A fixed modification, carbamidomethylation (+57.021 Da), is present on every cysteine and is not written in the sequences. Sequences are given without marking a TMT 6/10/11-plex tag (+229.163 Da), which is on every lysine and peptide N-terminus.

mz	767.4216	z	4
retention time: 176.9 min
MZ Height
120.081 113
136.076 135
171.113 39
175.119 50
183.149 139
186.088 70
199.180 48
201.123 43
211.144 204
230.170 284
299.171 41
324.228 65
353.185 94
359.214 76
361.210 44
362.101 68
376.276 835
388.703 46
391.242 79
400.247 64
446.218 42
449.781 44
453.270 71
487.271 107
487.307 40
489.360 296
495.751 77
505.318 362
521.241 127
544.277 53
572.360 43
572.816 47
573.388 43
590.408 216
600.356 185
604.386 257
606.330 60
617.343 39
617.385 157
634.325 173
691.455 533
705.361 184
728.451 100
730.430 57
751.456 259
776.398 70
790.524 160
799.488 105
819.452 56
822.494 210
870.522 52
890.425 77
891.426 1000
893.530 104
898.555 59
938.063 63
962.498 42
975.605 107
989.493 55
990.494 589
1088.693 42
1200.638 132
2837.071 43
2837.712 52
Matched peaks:
376.28,y1 +K
489.36,y2 +I
590.41,y3 +T
691.46,y4 +T
790.52,y5 +V
975.61,y7 +GQ
1088.69,y8 +L
361.21,b1 +M
521.24,b2 +C
634.33,b3 +L
705.36,b4 +A
776.40,b5 +A
891.43,b6 +D
990.49,b7 +V
1200.64,b9 +PL
606.33,a3
962.50,a7
171.11,int. LG
183.15,int. PL-CO
186.09,int. GQ
201.12,int. VT
211.14,int. PL
299.17,int. LGQ
324.23,int. PLI
453.27,int. PLIE
136.08,imm. Y
230.17,cleaved tag
Possible identities:
  MCLAADVPLIESGTAGYLGQVTTIK	secure
Mods: only the fixed ones | Theoretical neutral mass: 3065.6547 Da | Error: +0.9 ppm | Matched intensity: 62% | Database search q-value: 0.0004 | Residues whose order the peaks leave open: P8-L9, I10-Y17, G19-Q20

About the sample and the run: The sample material stems from Homo sapiens. The digestion used trypsin. Instrument: Q Exactive; fragmentation: HCD.